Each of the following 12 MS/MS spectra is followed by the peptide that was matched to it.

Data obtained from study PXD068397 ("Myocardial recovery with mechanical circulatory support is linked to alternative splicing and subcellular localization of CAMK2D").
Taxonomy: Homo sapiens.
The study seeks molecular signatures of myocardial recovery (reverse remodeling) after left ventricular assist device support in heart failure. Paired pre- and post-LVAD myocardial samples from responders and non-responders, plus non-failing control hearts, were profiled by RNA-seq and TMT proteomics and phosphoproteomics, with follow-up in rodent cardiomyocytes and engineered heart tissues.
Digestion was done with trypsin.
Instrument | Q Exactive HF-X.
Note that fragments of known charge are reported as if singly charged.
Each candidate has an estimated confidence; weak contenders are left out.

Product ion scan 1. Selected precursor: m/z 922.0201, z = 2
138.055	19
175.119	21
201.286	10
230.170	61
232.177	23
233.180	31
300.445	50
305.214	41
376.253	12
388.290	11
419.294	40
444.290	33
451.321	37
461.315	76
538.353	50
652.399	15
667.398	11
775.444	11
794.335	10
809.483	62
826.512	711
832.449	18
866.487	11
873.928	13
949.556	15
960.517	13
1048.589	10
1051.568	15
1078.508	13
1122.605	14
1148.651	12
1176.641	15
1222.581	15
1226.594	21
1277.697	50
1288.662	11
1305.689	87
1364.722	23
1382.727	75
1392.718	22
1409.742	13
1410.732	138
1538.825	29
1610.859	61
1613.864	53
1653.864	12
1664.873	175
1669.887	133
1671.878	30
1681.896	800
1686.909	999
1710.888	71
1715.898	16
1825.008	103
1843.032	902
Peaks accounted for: {"y1": 451.321, "y2": 538.353, "y3": 667.398, "y5": 866.487, "y8": 1051.568, "y9": 1122.605, "y11": 1382.727, "b1": 461.315, "b8": 1048.589, "b9": 1176.641, "b10": 1305.689, "b11": 1392.718, "y11-18": 1364.722, "b4-17": 775.444, "b7-17": 960.517, "b10-17": 1288.662, "a9": 1148.651, "a10": 1277.697, "p": 1843.032, "intact tag": 305.214}
Shortlist: {"(tmtpro)-RPYAGGAAQESK(tmtpro)": "90%"}
PTMs: a TMTpro tag on the N-terminus and a TMTpro tag on K12
Measured neutral mass: 1842.026 Da

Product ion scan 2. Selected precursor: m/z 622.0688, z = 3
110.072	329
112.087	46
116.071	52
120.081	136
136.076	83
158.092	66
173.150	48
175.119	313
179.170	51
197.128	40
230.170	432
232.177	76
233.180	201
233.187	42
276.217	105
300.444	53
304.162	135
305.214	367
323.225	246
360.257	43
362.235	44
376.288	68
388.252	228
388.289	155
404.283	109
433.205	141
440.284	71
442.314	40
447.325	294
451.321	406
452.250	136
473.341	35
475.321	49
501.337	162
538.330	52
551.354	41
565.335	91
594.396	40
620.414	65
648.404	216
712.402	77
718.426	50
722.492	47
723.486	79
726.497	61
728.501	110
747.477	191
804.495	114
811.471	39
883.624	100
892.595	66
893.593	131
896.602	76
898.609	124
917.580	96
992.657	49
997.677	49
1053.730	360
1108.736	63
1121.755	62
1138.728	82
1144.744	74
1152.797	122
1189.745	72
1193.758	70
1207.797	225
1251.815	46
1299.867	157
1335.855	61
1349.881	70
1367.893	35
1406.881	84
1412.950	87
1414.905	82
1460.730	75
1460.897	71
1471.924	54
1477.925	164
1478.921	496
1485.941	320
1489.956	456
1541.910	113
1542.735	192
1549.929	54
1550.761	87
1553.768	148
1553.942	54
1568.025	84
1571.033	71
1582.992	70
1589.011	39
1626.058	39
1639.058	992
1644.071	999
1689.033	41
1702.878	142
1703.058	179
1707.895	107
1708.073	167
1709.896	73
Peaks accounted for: {"y1": 451.321, "y2": 883.624, "y2(2+)": 442.314, "y4": 1053.730, "y5": 1152.797, "y6": 1299.867, "y7": 1412.950, "b1": 452.250, "b2": 565.335, "b3": 712.402, "b4": 811.471, "b2-64": 501.337, "b3-64": 648.404, "b4-64": 747.477, "b5-64": 804.495, "b6-64": 917.580, "b7-64": 1349.881, "immonium F": 120.081, "intact tag": 305.214}
Shortlist: {"(tmtpro)-M(ox)IFVGIK(tmtpro)K(tmtpro)": "90%"}
PTMs: a TMTpro tag on the N-terminus, oxidation on M1, a TMTpro tag on K7 and a TMTpro tag on K8
Measured neutral mass: 1863.185 Da

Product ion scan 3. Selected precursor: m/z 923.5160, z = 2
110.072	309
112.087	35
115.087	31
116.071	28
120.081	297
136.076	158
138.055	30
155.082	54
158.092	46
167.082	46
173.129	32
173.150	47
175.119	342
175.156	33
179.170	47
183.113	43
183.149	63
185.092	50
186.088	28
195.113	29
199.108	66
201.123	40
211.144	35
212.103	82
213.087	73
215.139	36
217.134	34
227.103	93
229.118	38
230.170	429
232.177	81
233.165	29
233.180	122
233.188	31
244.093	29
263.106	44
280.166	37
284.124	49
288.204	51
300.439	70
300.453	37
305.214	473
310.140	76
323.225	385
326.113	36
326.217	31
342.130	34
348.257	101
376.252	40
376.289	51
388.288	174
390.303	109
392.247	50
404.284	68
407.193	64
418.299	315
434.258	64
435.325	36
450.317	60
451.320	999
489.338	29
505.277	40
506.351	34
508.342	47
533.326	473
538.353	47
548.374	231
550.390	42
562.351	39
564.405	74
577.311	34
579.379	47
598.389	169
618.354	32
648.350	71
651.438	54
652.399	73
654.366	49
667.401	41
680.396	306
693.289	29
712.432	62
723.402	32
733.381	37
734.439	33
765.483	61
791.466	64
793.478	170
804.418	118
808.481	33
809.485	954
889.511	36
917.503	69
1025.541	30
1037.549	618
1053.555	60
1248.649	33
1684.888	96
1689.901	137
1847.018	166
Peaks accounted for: {"y1": 451.320, "y2": 598.389, "y3": 712.432, "y4": 809.485, "y6": 1053.555, "b1": 418.299, "b2": 533.326, "b3": 680.396, "b4": 793.478, "b6": 1037.549, "b8": 1248.649, "y8-18(2+)": 648.350, "a1": 390.303, "a3": 652.399, "a4": 765.483, "internal-DP-28": 185.092, "internal-PN": 212.103, "internal-DP": 213.087, "internal-EDP": 342.130, "immonium F": 120.081, "intact tag": 305.214}
Shortlist: {"(tmtpro)-LDFIEDPNFK(tmtpro)": "99%"}
PTMs: a TMTpro tag on the N-terminus and a TMTpro tag on K10
Measured neutral mass: 1845.017 Da

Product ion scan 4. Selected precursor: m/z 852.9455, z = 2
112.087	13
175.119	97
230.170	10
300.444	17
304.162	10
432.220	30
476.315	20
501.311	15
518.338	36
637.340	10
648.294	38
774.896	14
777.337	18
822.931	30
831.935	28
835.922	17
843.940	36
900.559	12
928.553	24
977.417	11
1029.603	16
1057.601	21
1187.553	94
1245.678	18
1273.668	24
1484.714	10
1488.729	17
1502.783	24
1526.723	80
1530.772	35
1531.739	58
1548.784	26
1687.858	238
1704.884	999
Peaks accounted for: {"y1": 175.119, "y2": 304.162, "y3": 432.220, "y5": 648.294, "y6": 777.337, "y8": 977.417, "y10": 1187.553, "b2": 518.338, "b6": 928.553, "b7": 1057.601, "b9": 1273.668, "b9(2+)": 637.340, "b11": 1530.772, "b2-17": 501.311, "a6": 900.559, "a7": 1029.603, "a9": 1245.678, "a11": 1502.783, "p-18(2+)": 843.940, "p": 1704.884, "immonium R-17": 112.087}
Shortlist: {"(tmtpro)-GRPLAEESEQER": "99%"}
PTMs: a TMTpro tag on the N-terminus
Measured neutral mass: 1703.876 Da

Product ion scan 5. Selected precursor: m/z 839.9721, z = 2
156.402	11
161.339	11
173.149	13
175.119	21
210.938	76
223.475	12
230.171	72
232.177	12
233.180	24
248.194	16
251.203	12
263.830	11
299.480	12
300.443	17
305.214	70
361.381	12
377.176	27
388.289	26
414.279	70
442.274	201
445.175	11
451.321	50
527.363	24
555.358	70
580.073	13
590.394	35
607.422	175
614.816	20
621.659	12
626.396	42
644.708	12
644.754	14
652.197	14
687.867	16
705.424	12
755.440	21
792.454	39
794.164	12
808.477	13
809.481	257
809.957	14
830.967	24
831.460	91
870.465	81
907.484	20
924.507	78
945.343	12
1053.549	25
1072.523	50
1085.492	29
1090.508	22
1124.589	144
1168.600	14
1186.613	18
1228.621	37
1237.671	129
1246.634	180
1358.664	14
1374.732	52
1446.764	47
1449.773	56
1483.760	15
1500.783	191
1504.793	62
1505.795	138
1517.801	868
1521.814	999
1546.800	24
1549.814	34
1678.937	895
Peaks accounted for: {"y1": 451.321, "y2": 607.422, "y4": 809.481, "y5": 924.507, "y6": 1053.549, "y7": 1124.589, "y8": 1237.671, "b1": 442.274, "b2": 555.358, "b3": 626.396, "b4": 755.440, "b5": 870.465, "b7": 1072.523, "b8": 1228.621, "b8(2+)": 614.816, "y2-17": 590.394, "y3-17": 705.424, "y4-17": 792.454, "y5-17": 907.484, "a1": 414.279, "a2": 527.363, "p-18(2+)": 830.967, "p-17(2+)": 831.460, "p": 1678.937, "intact tag": 305.214}
Shortlist: {"(tmtpro)-HIAEDSDRK(tmtpro)": "99%"}
PTMs: a TMTpro tag on the N-terminus and a TMTpro tag on K9
Measured neutral mass: 1677.930 Da

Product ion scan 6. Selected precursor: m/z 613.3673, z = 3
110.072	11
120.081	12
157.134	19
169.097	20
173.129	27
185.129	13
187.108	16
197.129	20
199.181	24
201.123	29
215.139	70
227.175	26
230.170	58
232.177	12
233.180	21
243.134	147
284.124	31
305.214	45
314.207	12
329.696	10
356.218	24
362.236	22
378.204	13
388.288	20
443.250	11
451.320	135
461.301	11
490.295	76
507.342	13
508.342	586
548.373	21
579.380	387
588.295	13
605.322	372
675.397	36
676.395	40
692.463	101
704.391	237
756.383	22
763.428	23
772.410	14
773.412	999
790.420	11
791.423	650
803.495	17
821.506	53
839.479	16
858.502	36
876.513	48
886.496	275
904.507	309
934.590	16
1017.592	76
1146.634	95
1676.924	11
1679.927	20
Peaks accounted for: {"y1": 451.320, "y2": 508.342, "y3": 579.380, "y4": 692.463, "y5": 821.506, "y6": 934.590, "b1": 362.236, "b2": 490.295, "b3": 605.322, "b4": 704.391, "b5": 791.423, "b6": 904.507, "b7": 1017.592, "b8": 1146.634, "y5-18": 803.495, "b3-17": 588.295, "b5-18": 773.412, "b6-18": 886.496, "a4": 676.395, "a5": 763.428, "a6": 876.513, "internal-IA-28": 157.134, "internal-VS-18": 169.097, "internal-SI-28": 173.129, "internal-IA": 185.129, "internal-VS": 187.108, "internal-IL-28": 199.181, "internal-SI": 201.123, "internal-LE-28": 215.139, "internal-IL": 227.175, "internal-LE": 243.134, "internal-SIL": 314.207, "internal-ILE": 356.218, "internal-SILE": 443.250, "intact tag": 305.214}
Shortlist: {"(tmtpro)-GQDVSILEIAGK(tmtpro)": "99%"}
PTMs: a TMTpro tag on the N-terminus and a TMTpro tag on K12
Measured neutral mass: 1837.080 Da

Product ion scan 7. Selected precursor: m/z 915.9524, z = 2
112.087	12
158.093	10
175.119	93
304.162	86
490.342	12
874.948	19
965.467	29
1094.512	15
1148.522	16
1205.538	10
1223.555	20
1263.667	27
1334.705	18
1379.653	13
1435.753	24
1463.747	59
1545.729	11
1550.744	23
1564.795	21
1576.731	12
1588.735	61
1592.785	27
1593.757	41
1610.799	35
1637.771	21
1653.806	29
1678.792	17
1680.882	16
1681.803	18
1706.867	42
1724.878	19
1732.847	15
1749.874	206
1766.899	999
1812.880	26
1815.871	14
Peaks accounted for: {"y1": 175.119, "y2": 304.162, "y8": 965.467, "y9": 1094.512, "y10": 1223.555, "y11": 1379.653, "y1-17": 158.093, "y10-18": 1205.538, "b8-64": 1263.667, "b9-64": 1334.705, "b10-64": 1463.747, "b11-64": 1592.785, "immonium R-17": 112.087}
Shortlist: {"(tmtpro)-M(ox)REEYGIQAEER": "90%"}
PTMs: a TMTpro tag on the N-terminus and oxidation on M1
Measured neutral mass: 1829.890 Da

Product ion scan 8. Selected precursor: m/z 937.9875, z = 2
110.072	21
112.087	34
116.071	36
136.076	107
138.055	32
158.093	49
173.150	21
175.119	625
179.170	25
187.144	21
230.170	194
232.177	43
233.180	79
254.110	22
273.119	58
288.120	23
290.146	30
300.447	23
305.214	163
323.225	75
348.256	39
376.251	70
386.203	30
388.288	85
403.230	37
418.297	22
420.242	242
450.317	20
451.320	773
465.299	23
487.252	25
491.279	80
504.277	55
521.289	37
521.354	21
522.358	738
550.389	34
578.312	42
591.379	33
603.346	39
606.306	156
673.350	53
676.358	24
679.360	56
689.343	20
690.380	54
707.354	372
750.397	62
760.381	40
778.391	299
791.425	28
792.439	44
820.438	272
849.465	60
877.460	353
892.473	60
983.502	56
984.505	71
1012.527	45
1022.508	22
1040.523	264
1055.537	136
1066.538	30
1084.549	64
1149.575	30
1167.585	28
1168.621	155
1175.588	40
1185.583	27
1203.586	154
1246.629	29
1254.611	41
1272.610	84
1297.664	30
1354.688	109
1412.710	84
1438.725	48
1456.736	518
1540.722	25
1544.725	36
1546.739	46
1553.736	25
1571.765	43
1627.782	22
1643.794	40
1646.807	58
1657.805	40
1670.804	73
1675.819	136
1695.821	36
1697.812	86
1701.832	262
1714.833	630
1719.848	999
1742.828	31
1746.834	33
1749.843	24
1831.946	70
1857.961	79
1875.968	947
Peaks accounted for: {"y1": 175.119, "y2": 290.146, "y3": 403.230, "y4": 504.277, "y5": 603.346, "y6": 690.380, "y7": 791.425, "y8": 892.473, "y9": 1055.537, "y10": 1168.621, "y11": 1297.664, "y12": 1354.688, "b1": 420.242, "b2": 521.289, "b3": 578.312, "b4": 707.354, "b5": 820.438, "b6": 983.502, "b7": 1084.549, "y1-17": 158.093, "y2-17": 273.119, "y3-17": 386.203, "y4-17": 487.252, "y6-17": 673.350, "b4-18": 689.343, "b7-18": 1066.538, "b8-18": 1167.585, "b9-18": 1254.611, "a4": 679.360, "a5": 792.439, "internal-TGE": 288.120, "immonium R-17": 112.087, "immonium Y": 136.076, "intact tag": 305.214}
Shortlist: {"(tmtpro)-DTGEIYTTSVTLDR": "99%"}
PTMs: a TMTpro tag on the N-terminus
Measured neutral mass: 1873.960 Da

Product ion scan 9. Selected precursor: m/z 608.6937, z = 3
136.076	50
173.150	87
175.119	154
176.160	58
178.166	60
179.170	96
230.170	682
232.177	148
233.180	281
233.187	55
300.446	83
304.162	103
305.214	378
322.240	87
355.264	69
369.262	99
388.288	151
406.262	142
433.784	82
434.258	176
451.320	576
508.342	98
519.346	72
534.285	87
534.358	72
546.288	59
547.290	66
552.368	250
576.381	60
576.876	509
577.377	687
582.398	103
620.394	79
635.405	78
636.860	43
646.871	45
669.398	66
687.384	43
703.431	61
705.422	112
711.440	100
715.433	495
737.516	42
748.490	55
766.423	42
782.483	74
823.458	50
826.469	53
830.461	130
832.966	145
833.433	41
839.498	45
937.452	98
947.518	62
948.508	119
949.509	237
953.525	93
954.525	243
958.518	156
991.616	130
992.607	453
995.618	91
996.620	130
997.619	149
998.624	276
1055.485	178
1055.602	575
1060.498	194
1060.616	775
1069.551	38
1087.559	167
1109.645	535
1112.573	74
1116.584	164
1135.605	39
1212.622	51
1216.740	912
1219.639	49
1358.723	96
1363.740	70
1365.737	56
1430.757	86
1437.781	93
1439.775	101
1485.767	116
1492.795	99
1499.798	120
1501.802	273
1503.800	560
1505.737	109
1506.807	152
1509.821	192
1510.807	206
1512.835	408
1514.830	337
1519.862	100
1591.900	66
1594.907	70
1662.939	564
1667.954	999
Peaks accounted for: {"y1": 451.320, "y2": 552.368, "y3": 715.433, "y4": 830.461, "y5": 958.518, "y6": 1087.559, "b1": 737.516, "b1(2+)": 369.262, "b2(2+)": 433.784, "b4": 1109.645, "b5(2+)": 636.860, "b6(2+)": 687.384, "y2-18": 534.358, "y6-18": 1069.551, "immonium Y": 136.076, "intact tag": 305.214}
Shortlist: {"(tmtpro)-K(tmtpro)EQDYTK(tmtpro)": "99%"}
PTMs: a TMTpro tag on the N-terminus, a TMTpro tag on K1 and a TMTpro tag on K7
Measured neutral mass: 1823.059 Da

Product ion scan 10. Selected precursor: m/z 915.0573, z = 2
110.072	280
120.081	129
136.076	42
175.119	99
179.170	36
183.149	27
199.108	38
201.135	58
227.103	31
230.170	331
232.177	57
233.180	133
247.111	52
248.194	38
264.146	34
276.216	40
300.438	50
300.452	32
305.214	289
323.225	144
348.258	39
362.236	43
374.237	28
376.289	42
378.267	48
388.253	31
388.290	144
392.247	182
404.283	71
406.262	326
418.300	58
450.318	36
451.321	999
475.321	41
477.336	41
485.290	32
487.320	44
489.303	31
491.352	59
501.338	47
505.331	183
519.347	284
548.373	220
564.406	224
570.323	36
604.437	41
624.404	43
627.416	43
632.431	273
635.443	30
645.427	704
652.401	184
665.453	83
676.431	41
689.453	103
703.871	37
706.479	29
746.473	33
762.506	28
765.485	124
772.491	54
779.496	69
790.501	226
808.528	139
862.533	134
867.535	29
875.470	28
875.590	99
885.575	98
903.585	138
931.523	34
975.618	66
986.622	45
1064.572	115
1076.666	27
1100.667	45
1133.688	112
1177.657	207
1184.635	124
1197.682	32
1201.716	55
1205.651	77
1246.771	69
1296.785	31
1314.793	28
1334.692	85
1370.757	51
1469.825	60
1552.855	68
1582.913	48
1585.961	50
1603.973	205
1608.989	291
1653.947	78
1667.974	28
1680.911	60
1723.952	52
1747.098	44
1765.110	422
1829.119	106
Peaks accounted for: {"y1": 451.321, "y2": 564.406, "y3": 665.453, "y4": 779.496, "y8": 1197.682, "b1": 406.262, "b2": 519.347, "b3": 632.431, "b4": 689.453, "b5": 790.501, "b6": 903.585, "y5-64": 862.533, "y6-64": 975.618, "y7-64": 1076.666, "y8-64": 1133.688, "y9-64": 1246.771, "b2-18": 501.338, "b5-18": 772.491, "b6-18": 885.575, "b7-64": 986.622, "b8-64": 1100.667, "b9-64": 1201.716, "b10-64": 1314.793, "a1": 378.267, "a2": 491.352, "a3": 604.437, "a5": 762.506, "a6": 875.590, "p": 1829.119, "intact tag": 305.214}
Shortlist: {"(tmtpro)-TILGTIM(ox)NTIK(tmtpro)": "99%"}
PTMs: a TMTpro tag on the N-terminus, oxidation on M7 and a TMTpro tag on K11
Measured neutral mass: 1828.100 Da

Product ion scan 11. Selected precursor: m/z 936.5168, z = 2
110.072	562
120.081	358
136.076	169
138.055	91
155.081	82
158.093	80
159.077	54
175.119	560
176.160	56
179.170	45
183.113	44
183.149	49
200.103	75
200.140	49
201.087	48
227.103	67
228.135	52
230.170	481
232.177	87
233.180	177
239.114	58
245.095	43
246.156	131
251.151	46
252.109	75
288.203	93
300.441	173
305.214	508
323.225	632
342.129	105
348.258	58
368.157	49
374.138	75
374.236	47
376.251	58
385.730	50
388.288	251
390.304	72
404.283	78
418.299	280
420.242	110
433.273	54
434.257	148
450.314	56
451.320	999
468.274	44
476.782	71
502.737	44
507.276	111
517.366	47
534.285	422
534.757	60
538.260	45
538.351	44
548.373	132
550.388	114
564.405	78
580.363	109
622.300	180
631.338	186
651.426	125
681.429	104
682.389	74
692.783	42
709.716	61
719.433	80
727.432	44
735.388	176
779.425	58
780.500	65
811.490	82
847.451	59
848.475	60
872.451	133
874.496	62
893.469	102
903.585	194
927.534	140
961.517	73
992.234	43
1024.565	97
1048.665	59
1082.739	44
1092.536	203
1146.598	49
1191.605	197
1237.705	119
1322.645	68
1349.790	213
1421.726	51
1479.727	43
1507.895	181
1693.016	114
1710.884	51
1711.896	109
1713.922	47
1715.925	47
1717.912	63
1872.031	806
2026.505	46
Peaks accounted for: {"y1": 451.320, "y2": 550.388, "y3": 681.429, "y4": 780.500, "y6": 1024.565, "b1": 420.242, "b2": 507.276, "b3": 622.300, "b4": 735.388, "b5": 848.475, "b7": 1092.536, "b8": 1191.605, "b9": 1322.645, "b10": 1421.726, "p": 1872.031, "intact tag": 305.214}
Shortlist: {"(tmtpro)-DSDIIEDVMVK(tmtpro)": "99%"}
PTMs: a TMTpro tag on the N-terminus and a TMTpro tag on K11
Measured neutral mass: 1871.019 Da

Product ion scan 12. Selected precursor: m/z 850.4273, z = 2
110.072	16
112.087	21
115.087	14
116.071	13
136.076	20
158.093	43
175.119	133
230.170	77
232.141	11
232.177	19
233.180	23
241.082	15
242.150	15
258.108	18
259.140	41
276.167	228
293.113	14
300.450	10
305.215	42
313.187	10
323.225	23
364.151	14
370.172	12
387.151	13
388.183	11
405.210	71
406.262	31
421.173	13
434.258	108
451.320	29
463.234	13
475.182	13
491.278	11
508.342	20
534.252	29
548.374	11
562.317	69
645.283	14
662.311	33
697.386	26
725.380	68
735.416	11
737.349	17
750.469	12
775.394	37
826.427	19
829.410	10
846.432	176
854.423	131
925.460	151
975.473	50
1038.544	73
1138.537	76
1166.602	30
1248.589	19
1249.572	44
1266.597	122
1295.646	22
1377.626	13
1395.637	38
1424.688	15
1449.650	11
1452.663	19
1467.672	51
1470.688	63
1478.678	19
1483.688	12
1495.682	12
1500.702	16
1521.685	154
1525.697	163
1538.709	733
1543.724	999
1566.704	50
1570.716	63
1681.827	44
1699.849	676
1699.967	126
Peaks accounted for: {"y1": 175.119, "y2": 276.167, "y3": 405.210, "y4": 534.252, "y5": 662.311, "y6": 775.394, "y7": 846.432, "y8": 975.473, "y9": 1138.537, "y10": 1266.597, "b1": 434.258, "b2": 562.317, "b3": 725.380, "b4": 854.423, "b5": 925.460, "b6": 1038.544, "b7": 1166.602, "b8": 1295.646, "b9": 1424.688, "y1-17": 158.093, "y2-17": 259.140, "y3-17": 388.183, "y5-17": 645.283, "y7-17": 829.410, "y10-18": 1248.589, "y10-17": 1249.572, "a1": 406.262, "a3": 697.386, "a4": 826.427, "p": 1699.849, "internal-ALQ": 313.187, "internal-YEA": 364.151, "internal-QEE": 387.151, "internal-QYE": 421.173, "immonium R-17": 112.087, "immonium Y": 136.076, "intact tag": 305.215}
Shortlist: {"(tmtpro)-EQYEALQEETR": "99%"}
PTMs: a TMTpro tag on the N-terminus
Measured neutral mass: 1698.840 Da